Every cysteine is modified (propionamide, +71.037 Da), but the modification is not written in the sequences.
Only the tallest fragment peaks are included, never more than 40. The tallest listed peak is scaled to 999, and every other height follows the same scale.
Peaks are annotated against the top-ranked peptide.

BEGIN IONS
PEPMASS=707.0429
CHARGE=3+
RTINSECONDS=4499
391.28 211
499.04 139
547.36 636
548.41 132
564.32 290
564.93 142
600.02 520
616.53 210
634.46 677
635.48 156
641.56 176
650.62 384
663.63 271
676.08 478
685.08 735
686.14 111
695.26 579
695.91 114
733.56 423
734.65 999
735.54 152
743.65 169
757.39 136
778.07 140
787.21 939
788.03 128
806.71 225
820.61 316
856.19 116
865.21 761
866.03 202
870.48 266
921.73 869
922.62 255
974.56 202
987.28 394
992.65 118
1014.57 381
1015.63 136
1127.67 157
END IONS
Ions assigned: 391.28 [y3], 499.04 [b10-H2O(2+)], 547.36 [y5], 548.41 [y5 M+1], 564.32 [b11(2+)], 600.02 [b12(2+)], 616.53 [y13-H2O(2+) or y6-H2O], 634.46 [y6], 635.48 [y6 M+1], 641.56 [b13-H2O(2+)], 650.62 [b13(2+)], 685.08 [b14-H2O(2+)], 733.56 [y7], 734.65 [b15-H2O(2+)], 743.65 [b15(2+)], 757.39 [b7], 778.07 [b16-H2O(2+)], 787.21 [b16(2+)], 806.71 [b17-H2O(2+)], 820.61 [y8], 856.19 [b18-H2O(2+)], 865.21 [b18(2+)], 870.48 [b8], 921.73 [b19(2+) or y9], 987.28 [b20(2+)], 992.65 [y10], 1014.57 [b10], 1015.63 [b10 M+1], 1127.67 [b11]
Peptide candidates: {"IPETMNAISGLATSVSGVLMK": 0.99}
Mods: none; Precursor mass error: +0.2 ppm; Residues whose order the peaks leave open: I1-A7, S9-G10, G17-V18, L19-M20

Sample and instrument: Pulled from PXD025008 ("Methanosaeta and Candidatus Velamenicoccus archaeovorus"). Sample details: run type: fraction series; organism: Methanosaeta and Candidatus Velamenicoccus archaeovorus (enrichment culture); material: cells; medium: methanogenic medium with limonene as carbon source; extract: 10 000 S pellet (10kS cells); fraction: gel slice 10. Proteins were cut into peptides with trypsin. Instrument used: LTQ Orbitrap Velos. Fragmentation used: CID. Fragments were measured at unit resolution, so match them within 0.5 m/z.